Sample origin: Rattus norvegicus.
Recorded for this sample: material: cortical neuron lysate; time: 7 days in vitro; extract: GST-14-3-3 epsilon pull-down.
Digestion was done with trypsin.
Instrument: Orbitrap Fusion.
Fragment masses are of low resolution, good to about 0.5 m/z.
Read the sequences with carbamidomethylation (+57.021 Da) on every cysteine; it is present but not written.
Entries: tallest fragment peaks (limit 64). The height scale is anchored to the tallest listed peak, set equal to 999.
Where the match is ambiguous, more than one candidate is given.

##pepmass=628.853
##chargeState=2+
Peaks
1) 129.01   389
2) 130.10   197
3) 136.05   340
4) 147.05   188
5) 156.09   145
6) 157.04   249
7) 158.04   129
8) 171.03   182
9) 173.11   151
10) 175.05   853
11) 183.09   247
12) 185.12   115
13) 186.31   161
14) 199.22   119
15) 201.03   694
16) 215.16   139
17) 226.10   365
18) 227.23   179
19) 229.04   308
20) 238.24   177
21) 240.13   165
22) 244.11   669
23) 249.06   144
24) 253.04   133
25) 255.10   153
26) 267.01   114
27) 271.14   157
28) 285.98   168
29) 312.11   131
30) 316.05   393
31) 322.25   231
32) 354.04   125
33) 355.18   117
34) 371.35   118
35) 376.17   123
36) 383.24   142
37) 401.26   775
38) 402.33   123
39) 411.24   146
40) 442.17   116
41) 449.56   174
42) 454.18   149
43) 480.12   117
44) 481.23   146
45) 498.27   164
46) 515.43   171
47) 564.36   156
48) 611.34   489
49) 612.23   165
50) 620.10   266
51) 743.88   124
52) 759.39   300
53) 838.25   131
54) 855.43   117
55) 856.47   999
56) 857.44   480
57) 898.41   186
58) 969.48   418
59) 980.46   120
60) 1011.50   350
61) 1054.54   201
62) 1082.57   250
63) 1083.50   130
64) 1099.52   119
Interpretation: EVLRENDLLR 0.99
Chemical formula: C53H93N17O18 | Share of listed intensity explained: 51% | Cleavages seen: 7 of 9 | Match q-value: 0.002 | Protein's organism: Rattus norvegicus | Precursor neutral mass: 1255.691 Da | Stretches of unproven order: L3-R4, N6-D7
Annotation:
  157.04 y1-H2O
  175.05 y1
  201.03 a2
  229.04 b2
  271.14 y2-NH3
  316.05 y5^2
  371.35 b6^2 or y6-H2O^2
  383.24 y3-H2O
  401.26 y3
  402.33 y3 13C
  481.23 b4-NH3
  498.27 b4
  564.36 y9^2
  620.10 precursor-H2O^2
  759.39 y6
  856.47 b7
  857.44 b7 13C
  898.41 y7-NH3
  969.48 b8
  1011.50 y8-NH3
  1054.54 a9
  1082.57 b9
  1083.50 b9 13C